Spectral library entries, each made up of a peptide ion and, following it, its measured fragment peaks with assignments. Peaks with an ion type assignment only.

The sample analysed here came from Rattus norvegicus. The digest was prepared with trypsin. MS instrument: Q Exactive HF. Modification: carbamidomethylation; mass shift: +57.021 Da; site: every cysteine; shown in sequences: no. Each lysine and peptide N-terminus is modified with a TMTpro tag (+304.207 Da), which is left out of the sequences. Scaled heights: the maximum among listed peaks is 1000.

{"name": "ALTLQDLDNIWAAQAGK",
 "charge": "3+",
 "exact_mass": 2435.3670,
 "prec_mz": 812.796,
 "mz_values": [159.092, 172.108, 200.103, 200.139, 201.123, 228.134, 229.118, 230.077, 230.129, 242.150, 244.093, 258.124, 271.140, 300.171, 305.214, 329.161, 342.177, 343.161, 344.145, 348.257, 357.177, 376.251, 451.320, 458.189, 458.223, 472.204, 489.335, 508.341, 572.372, 579.378, 590.383, 675.472, 685.457, 689.426, 690.410, 703.467, 707.437, 778.474, 803.530, 831.526, 849.510, 928.540, 929.527, 946.553, 1018.563, 1035.591, 1059.636, 1156.645, 1174.663, 1260.712, 1270.692, 1288.707, 1373.795, 1383.773, 1401.791, 1570.844, 1587.869, 1641.883, 1658.907],
 "intensity_values": [293, 14, 58, 33, 66, 27, 63, 51, 49, 44, 158, 127, 41, 19, 62, 50, 20, 62, 64, 21, 86, 139, 161, 52, 31, 64, 265, 845, 126, 643, 554, 33, 236, 90, 138, 694, 282, 457, 36, 511, 338, 16, 71, 1000, 31, 241, 275, 26, 378, 57, 59, 558, 37, 83, 937, 58, 213, 21, 84],
 "annotation": ["imm W", "int(AQ-CO)", "int(AQ)", "int(NI-CO)", "int(DL-CO)", "int(NI)", "int(DL)", "int(DN)", "int(WA-CO)", "int(LQ)", "int(QD)", "int(WA)", "int(AAQ)", "int(IW)", "cleaved tag", "int(WAA)", "int(AAQA)", "int(LDN)", "int(DLD)", "a1", "int(LQD)", "b1", "y1", "int(DLDN)", "int(TLQD)", "int(QDLD)", "b2", "y2", "b3-H2O", "y3", "b3", "a4", "b4-H2O", "y4-H2O", "y4-NH3", "b4", "y4", "y5", "a5", "b5", "y6", "b6-H2O", "b6-NH3", "b6", "y7-NH3", "y7", "b7", "b8-H2O", "b8", "a9", "b9-H2O", "b9", "a10", "b10-H2O", "b10", "b11-NH3", "b11", "b12-NH3", "b12"]}
Match confidence: very high, 99%

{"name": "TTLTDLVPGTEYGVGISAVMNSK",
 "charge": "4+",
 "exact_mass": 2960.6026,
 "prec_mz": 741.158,
 "mz_values": [136.076, 155.082, 201.123, 217.082, 238.119, 240.134, 246.091, 256.129, 258.145, 305.215, 385.172, 406.262, 451.320, 489.299, 507.310, 520.342, 538.352, 548.236, 592.399, 602.384, 605.258, 620.394, 634.385, 635.368, 652.395, 703.431, 721.443, 765.424, 766.409, 783.436, 818.458, 836.468, 865.476, 882.504, 921.558, 931.543, 948.995, 949.553, 953.542, 1020.627, 1023.550, 1040.574, 1048.622, 1153.657, 1193.650, 1210.679, 1309.747, 1366.770, 1529.833, 1913.997],
 "intensity_values": [46, 30, 19, 37, 24, 30, 14, 39, 15, 33, 82, 38, 169, 33, 127, 15, 172, 48, 12, 46, 49, 160, 15, 68, 233, 112, 75, 15, 67, 246, 88, 1000, 12, 86, 39, 18, 17, 477, 51, 27, 23, 156, 270, 23, 23, 131, 31, 49, 17, 116],
 "annotation": ["imm Y", "int(PG)", "int(IS)", "int(TD)", "int(PGT-H2O)", "int(GIS-H2O)", "int(MN)", "int(PGT)", "int(GIS)", "cleaved tag", "int(PGTE)", "b1", "y1", "b2-H2O", "b2", "y2-H2O", "y2", "int(PGTEY)", "a3", "b3-H2O", "int(PGTEYG)", "b3", "y3-H2O", "y3-NH3", "y3", "b4-H2O", "b4", "y12++", "y4-NH3", "y4", "b5-H2O", "b5", "y5-NH3", "y5", "a6", "b6-H2O", "y16-NH3++", "b6", "y6", "a7", "y7-NH3", "y7", "b7", "y8", "y9-NH3", "y9", "y10", "y11", "y12", "y16"]}
Match confidence: very high, 99%

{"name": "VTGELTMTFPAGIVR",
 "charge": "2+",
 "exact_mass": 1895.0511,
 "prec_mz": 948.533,
 "mz_values": [120.081, 175.119, 226.119, 305.214, 339.203, 376.288, 404.283, 505.331, 562.352, 595.355, 612.383, 691.394, 759.453, 804.478, 860.498, 905.528, 939.528, 991.540, 1036.568, 1075.557, 1092.587, 1119.606, 1137.615, 1205.671, 1266.671, 1284.684, 1334.716, 1391.736, 1492.783, 1896.052],
 "intensity_values": [78, 132, 78, 229, 26, 82, 150, 39, 24, 27, 49, 75, 33, 52, 37, 45, 32, 43, 26, 25, 86, 29, 34, 90, 46, 23, 18, 96, 281, 1000],
 "annotation": ["imm F", "y1", "int(PAG)", "cleaved tag", "int(PAGI)", "a1", "b1", "b2", "b3", "y6-NH3", "y6", "b4", "y7", "b5", "y8", "b6", "prec-H2O++", "y9", "b7", "y10-NH3", "y10", "b8-H2O", "b8", "y11", "b9-H2O", "b9", "y12", "y13", "y14", "prec"]}
Match confidence: very high, 99%

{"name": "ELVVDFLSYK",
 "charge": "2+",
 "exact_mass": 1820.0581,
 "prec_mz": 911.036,
 "mz_values": [120.081, 136.076, 305.215, 406.262, 434.257, 451.320, 519.346, 547.341, 614.384, 618.415, 646.410, 701.416, 745.477, 814.505, 860.514, 961.569, 1007.576, 1076.595, 1120.659, 1175.665, 1189.681, 1207.690, 1274.733, 1352.747, 1387.817, 1821.070],
 "intensity_values": [501, 179, 417, 99, 377, 570, 71, 485, 247, 163, 623, 475, 236, 179, 564, 292, 348, 248, 276, 229, 102, 118, 97, 68, 86, 1000],
 "annotation": ["imm F", "imm Y", "cleaved tag", "a1", "b1", "y1", "a2", "b2", "y2", "a3", "b3", "y3", "b4", "y4", "b5", "y5", "b6", "y6", "b7", "y7", "b8-H2O", "b8", "y8", "b9-H2O", "y9", "prec"]}
Match confidence: very high, 99%